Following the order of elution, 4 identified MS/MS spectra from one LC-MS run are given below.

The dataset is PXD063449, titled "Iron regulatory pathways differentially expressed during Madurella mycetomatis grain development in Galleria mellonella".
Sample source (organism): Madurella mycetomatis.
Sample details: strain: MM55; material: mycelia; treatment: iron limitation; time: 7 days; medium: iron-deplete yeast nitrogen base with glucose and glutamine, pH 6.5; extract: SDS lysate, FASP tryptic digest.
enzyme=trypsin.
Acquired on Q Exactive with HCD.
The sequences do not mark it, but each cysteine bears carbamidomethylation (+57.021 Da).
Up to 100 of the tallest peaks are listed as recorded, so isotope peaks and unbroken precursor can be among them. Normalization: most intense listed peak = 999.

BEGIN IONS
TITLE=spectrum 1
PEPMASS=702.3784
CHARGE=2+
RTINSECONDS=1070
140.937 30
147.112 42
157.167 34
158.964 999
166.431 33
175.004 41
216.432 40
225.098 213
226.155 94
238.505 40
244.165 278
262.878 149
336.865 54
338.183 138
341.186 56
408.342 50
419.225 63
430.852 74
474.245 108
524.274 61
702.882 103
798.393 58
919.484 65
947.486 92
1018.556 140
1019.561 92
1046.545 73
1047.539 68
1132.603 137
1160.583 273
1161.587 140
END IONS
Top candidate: SHLGRPNGQVNPK (secure)
Precursor neutral mass: 1402.742 Da
Annotation: y1 +K at 147.112, y2 +P at 244.165, b2 +SH at 225.098, b3 +L at 338.183, b9 at 947.486, b9++ at 474.245, b10 +V at 1046.545, b11 +N at 1160.583, y2-H2O at 226.155, y3-NH3 at 341.186, a9 at 919.484, a10 at 1018.556, a11 at 1132.603, a10 isotope at 1019.561, b11 isotope at 1161.587

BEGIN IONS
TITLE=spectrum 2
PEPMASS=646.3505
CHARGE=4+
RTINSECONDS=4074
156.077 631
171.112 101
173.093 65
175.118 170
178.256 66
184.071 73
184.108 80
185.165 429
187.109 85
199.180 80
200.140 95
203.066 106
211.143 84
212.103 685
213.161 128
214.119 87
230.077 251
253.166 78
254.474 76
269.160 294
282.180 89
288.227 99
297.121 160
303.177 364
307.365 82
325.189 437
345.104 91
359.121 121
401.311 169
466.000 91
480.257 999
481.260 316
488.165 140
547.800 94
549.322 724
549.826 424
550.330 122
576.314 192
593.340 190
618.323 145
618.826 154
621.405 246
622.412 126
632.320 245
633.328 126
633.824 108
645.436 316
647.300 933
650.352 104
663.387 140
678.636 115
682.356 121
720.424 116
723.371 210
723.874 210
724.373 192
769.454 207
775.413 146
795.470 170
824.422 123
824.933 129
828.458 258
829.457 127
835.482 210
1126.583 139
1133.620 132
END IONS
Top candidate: LVSNGTDSHMVLLDLRPLSLDGAR as its M+3 isotope (probable)
Precursor neutral mass: 2581.373 Da (M+3 peak)
Annotation: y1 +R at 175.118, y3 +GA at 303.177, y6 +SLD at 618.323, y8 +PL at 828.458, y10++ +LR at 549.322, y12++ +LD at 663.387, y14++ +VL at 769.454, b2 +LV at 213.161, b3-H2O at 282.180, a2 at 185.165, int HMVL at 481.260, y10++ isotope at 549.826, y10++ 2nd isotope at 550.330, y8 isotope at 829.457

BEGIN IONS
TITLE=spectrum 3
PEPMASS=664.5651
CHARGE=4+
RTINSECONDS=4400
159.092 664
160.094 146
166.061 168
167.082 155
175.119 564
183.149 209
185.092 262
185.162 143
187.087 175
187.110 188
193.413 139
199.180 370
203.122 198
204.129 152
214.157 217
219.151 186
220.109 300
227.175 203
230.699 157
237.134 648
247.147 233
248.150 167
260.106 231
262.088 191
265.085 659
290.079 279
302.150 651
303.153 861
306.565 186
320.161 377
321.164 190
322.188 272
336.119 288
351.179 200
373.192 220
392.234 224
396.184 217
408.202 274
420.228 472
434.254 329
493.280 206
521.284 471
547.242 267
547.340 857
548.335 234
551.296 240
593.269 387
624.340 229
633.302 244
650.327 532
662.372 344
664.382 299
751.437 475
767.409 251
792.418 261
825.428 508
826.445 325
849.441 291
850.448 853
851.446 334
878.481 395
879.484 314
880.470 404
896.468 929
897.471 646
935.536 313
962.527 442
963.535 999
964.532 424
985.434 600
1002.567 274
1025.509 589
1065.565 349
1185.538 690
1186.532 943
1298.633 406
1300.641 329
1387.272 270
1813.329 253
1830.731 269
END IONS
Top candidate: VHNGIEYGDMQLICEAYDIMKR (secure)
Precursor neutral mass: 2654.231 Da
Annotation: y1 +R at 175.119, y3 +MK at 434.254, y4 +I at 547.340, y5 +D at 662.372, y6 +Y at 825.428, y7 +A at 896.468, y8 +E at 1025.509, y9 +C at 1185.538, y9++ at 593.269, y10 +I at 1298.633, b2 +VH at 237.134, b3 +N at 351.179, b4 +G at 408.202, b5 +I at 521.284, b6 +E at 650.327, b9 +YGD at 985.434, b6-NH3 at 633.302, int YGD at 336.119, int MQL at 373.192, y7 isotope at 897.471, y9 isotope at 1186.532

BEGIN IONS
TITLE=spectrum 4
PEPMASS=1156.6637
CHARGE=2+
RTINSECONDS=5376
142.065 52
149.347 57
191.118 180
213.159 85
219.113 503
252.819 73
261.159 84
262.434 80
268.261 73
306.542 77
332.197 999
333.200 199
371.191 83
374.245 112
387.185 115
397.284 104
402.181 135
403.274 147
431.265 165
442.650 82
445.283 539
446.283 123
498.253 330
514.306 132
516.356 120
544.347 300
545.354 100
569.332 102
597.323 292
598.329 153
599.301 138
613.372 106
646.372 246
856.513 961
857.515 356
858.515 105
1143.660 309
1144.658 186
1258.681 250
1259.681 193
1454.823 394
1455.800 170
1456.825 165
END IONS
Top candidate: AFILVISNPVN(deam)STVPISAEVLK (probable)
Precursor neutral mass: 2311.313 Da
Annotation: y6 at 646.372, y8 +PI at 856.513, y11 +STV at 1143.660, y12 +N(deam) at 1258.681, y14 +PV at 1454.823, b2 +AF at 219.113, b3 +I at 332.197, b4 +L at 445.283, b5 +V at 544.347, b14 at 1456.825, a2 at 191.118, a5 at 516.356, int LV at 213.159, int FI at 261.159, int FIL at 374.245, int SAEV at 387.185, int PISAE at 498.253, int PISAEV at 597.323, int PVN(deam)STV at 599.301, b3 isotope at 333.200, b4 isotope at 446.283, b5 isotope at 545.354, int PISAEV isotope at 598.329, y8 isotope at 857.515, y8 2nd isotope at 858.515, y11 isotope at 1144.658, y12 isotope at 1259.681